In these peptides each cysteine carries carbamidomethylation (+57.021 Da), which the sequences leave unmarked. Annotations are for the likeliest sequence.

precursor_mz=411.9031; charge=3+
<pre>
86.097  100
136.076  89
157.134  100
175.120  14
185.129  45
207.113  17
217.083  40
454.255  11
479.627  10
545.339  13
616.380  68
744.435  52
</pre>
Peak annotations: y1 at 175.12, y4 at 545.34, y5 at 616.38, y6 at 744.44, y7++ at 454.26, b2 at 185.13, a2 at 157.13, imm. L/I at 86.10, imm. Y at 136.08
ID: ALAAYQAELKR
Conf.: 99%
Other possibilities: none
PTMs: none; Elemental formula: C55H92N16O16; Error: -0.2 ppm; Observed mass: 1232.687 Da; Residues the ladder does not order: A1-L2, E8-K10

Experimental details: Derived from Streptococcus mutans serotype C. Streptococcus mutans wild type and deletion mutants of sortase A and the 4'-phosphopantetheinyl transferase Sfp were compared. These runs are the proteomes of cytoplasmic membrane preparations from each strain. The design tests how the gene deletions change the membrane proteome. The protease used was trypsin. Which instrument? Q Exactive HF.